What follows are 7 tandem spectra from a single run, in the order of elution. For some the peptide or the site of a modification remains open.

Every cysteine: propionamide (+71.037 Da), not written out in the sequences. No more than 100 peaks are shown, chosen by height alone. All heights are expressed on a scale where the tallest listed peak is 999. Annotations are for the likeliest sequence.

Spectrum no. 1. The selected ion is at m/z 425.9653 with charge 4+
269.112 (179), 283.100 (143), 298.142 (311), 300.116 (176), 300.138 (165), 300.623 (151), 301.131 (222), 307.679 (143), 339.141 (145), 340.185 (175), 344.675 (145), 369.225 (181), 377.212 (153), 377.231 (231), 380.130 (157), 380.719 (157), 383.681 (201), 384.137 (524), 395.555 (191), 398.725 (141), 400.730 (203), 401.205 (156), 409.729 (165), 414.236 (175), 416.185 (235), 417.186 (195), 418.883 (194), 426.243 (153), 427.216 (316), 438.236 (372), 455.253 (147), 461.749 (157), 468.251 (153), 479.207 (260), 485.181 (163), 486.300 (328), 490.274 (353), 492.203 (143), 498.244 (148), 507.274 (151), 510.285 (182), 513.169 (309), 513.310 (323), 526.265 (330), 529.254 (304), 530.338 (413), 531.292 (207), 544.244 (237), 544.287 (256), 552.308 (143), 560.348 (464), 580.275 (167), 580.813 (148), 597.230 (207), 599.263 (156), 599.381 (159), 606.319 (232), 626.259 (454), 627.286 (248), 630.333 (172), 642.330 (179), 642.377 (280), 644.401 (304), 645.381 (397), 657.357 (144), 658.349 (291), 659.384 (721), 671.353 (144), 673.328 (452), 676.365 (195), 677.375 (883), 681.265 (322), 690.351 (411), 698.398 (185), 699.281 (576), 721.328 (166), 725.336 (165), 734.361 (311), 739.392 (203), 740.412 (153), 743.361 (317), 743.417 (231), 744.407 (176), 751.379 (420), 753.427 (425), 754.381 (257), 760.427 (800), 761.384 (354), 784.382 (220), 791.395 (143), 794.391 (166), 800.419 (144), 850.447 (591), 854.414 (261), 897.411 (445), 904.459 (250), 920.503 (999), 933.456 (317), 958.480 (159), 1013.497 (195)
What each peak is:
m/z 530.338: y4
m/z 659.384: y5
m/z 760.427: y6
m/z 380.719: y6^2+
m/z 794.391: y13^2+
m/z 626.259: b5
m/z 725.336: b6
m/z 513.310: y4-17
m/z 743.417: y6-17
m/z 958.480: y8-18
m/z 479.207: b4-18
Match: IMHDEVSETENIRK
Est. probability: 80%
Next best: n/a
Precursor neutral mass: 1699.832 Da

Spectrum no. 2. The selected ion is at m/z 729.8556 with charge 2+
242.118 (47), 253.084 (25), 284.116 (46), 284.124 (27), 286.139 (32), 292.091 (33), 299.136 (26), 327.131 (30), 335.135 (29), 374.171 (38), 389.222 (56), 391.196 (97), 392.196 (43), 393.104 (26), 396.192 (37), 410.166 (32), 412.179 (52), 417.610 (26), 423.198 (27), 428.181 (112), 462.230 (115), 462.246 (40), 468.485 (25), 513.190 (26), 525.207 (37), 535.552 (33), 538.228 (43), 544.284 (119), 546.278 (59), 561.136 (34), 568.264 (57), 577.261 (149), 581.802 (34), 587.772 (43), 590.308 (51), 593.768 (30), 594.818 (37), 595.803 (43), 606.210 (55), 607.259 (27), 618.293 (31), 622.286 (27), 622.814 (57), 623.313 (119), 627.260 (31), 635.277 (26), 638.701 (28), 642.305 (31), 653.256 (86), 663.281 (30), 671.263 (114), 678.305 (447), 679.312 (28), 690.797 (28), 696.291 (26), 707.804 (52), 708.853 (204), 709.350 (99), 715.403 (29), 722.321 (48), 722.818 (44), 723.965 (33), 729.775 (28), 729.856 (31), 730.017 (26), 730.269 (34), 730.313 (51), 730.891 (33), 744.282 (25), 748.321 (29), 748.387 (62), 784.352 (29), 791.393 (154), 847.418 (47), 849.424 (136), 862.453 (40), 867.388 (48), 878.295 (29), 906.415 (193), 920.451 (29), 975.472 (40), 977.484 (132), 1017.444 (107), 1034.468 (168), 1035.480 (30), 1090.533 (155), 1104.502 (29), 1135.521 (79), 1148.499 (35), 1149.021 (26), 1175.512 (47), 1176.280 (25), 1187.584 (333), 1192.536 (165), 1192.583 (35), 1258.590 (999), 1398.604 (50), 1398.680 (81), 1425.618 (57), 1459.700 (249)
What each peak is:
m/z 590.308: y6
m/z 847.418: y8
m/z 975.472: y9
m/z 1104.502: y10
m/z 1258.590: y12
m/z 729.856: parent^2+
Match: SLPGEQEQEVAGSK
Est. probability: 55%
Next best: n/a
Precursor neutral mass: 1457.697 Da

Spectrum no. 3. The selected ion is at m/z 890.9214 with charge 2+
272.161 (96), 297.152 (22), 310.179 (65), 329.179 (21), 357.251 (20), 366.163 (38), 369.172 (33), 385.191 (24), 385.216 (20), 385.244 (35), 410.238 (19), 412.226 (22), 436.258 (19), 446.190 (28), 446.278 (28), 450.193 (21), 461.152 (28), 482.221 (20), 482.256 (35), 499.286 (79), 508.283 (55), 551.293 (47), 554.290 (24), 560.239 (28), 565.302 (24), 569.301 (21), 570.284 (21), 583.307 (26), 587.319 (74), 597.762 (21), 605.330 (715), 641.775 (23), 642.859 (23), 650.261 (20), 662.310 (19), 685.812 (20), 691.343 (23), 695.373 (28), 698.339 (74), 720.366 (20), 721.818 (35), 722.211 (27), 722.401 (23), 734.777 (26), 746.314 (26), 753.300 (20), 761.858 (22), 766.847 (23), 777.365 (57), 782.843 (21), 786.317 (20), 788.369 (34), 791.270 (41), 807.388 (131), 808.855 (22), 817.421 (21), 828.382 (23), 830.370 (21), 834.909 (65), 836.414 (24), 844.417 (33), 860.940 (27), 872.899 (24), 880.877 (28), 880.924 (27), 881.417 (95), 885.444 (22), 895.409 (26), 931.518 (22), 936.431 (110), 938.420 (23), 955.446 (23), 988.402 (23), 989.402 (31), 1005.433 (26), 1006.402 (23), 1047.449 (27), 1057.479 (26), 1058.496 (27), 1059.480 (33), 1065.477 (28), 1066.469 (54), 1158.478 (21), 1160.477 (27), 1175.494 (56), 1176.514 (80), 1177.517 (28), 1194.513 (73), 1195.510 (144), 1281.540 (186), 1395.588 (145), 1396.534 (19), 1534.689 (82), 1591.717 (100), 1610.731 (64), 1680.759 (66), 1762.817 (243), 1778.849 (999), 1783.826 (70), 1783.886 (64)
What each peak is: nothing assigned
Match: no reliable match
Precursor neutral mass: 1779.828 Da

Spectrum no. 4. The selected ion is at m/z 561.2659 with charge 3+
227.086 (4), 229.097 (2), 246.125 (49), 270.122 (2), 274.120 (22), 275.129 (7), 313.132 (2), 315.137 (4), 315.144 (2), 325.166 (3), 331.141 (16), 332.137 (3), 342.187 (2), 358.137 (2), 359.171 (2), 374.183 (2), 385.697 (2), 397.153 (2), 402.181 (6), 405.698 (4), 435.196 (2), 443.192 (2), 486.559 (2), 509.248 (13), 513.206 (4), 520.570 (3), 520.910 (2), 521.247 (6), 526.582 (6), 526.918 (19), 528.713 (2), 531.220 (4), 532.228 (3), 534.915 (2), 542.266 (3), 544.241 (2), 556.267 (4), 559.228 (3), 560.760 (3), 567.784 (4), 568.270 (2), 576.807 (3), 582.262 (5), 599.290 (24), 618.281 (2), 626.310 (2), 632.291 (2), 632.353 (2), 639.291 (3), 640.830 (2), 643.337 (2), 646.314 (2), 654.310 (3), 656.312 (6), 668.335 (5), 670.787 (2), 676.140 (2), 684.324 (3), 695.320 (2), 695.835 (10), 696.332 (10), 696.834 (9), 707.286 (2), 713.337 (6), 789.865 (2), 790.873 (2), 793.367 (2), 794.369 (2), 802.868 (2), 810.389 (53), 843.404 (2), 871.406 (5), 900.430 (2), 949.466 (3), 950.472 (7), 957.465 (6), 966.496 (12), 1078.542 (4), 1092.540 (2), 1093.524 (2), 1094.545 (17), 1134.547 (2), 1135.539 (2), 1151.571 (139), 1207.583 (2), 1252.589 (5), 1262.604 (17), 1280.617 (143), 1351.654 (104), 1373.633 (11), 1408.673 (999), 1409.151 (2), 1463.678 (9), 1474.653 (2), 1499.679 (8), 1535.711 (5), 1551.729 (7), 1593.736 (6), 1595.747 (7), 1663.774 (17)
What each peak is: nothing assigned
Match: unknown
Precursor neutral mass: 1680.776 Da

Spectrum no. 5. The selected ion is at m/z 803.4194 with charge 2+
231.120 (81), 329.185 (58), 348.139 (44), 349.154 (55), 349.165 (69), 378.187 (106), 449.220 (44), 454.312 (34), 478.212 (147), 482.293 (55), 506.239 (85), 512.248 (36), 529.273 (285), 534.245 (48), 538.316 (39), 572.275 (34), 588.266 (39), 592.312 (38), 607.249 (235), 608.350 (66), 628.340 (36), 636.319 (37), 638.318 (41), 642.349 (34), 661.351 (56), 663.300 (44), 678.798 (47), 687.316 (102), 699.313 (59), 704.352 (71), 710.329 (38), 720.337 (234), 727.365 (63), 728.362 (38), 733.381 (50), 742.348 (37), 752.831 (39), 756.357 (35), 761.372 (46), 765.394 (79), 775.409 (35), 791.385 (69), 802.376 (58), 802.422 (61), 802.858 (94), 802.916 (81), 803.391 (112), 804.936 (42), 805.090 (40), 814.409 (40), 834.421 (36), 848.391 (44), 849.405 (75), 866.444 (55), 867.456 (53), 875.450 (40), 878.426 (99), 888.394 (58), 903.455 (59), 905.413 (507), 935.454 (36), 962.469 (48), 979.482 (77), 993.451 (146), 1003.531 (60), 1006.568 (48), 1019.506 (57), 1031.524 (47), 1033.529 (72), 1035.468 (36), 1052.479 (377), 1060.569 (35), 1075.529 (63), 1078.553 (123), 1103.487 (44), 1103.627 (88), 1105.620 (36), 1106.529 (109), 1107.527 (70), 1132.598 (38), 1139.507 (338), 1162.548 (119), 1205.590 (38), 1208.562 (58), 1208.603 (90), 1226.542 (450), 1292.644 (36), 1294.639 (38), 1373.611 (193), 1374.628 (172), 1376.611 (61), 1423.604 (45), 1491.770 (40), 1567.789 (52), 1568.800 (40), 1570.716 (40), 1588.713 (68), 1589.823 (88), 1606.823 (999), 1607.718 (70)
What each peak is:
m/z 704.352: y6
m/z 791.385: y7
m/z 878.426: y8
m/z 993.451: y9
m/z 1106.529: y10
m/z 1205.590: y11
m/z 1292.644: y12
m/z 687.316: y6-17
m/z 638.318: y12-17^2+
m/z 482.293: b5-18
m/z 1107.527: y10 iso1
Match: LSISVIDSSDEATIR
Est. probability: 85%
Next best: n/a
Elemental formula: C67H116N18O27 | Precursor neutral mass: 1604.824 Da

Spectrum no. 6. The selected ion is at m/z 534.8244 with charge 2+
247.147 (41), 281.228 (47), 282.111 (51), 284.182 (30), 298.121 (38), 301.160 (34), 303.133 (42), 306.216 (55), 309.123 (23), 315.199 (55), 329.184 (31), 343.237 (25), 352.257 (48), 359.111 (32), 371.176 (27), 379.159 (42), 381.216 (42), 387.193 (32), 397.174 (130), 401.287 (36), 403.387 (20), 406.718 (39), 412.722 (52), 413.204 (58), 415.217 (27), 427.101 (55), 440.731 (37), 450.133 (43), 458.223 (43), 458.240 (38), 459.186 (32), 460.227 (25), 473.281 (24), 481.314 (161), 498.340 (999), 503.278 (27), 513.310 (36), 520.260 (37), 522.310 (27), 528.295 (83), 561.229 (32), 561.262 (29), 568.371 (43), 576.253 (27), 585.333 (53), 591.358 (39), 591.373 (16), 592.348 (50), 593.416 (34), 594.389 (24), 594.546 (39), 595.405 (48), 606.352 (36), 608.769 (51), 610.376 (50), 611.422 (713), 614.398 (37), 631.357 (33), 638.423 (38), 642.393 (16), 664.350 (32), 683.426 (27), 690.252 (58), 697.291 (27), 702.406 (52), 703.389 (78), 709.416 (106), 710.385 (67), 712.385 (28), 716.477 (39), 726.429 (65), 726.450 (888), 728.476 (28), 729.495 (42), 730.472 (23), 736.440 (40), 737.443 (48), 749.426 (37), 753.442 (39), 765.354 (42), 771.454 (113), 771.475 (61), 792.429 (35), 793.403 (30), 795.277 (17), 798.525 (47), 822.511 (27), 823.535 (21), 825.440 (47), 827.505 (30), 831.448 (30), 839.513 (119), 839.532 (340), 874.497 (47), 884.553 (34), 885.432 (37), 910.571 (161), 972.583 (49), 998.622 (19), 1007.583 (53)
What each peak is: nothing assigned
Match: none found
Precursor neutral mass: 1067.634 Da

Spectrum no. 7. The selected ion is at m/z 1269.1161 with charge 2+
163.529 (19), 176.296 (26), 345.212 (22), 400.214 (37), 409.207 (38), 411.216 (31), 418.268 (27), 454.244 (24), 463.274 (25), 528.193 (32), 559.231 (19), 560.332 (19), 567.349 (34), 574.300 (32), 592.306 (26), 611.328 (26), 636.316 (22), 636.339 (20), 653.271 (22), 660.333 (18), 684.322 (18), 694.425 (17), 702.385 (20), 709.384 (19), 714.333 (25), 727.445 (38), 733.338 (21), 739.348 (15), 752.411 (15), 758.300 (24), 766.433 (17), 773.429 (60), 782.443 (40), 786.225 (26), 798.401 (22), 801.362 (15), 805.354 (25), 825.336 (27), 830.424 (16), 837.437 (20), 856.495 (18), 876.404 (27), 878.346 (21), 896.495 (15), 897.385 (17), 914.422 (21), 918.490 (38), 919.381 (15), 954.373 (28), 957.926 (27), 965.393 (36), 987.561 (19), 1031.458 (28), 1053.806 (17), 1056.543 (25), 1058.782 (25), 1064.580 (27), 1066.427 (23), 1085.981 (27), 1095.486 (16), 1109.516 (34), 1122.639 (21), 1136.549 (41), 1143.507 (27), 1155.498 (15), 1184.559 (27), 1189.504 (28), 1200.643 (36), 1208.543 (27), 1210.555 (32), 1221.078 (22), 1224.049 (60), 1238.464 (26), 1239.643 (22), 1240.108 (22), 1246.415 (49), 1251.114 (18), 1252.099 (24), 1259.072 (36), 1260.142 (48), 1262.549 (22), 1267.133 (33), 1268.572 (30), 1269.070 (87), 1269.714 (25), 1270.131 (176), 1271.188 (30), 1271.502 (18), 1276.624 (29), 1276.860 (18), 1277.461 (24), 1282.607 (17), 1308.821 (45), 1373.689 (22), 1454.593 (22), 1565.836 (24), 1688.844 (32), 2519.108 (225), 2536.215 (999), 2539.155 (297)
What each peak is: nothing assigned
Match: unassigned
Precursor neutral mass: 2536.218 Da

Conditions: The biological material was derived from Homo sapiens. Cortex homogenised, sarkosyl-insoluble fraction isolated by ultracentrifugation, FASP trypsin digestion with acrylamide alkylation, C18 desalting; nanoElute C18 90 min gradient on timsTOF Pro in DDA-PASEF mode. Conditions of this sample: material: cerebral cortex; clinical group: Alzheimer disease; extract: sarkosyl-insoluble fraction. Digested with trypsin. The mass spectrometer was timsTOF Pro.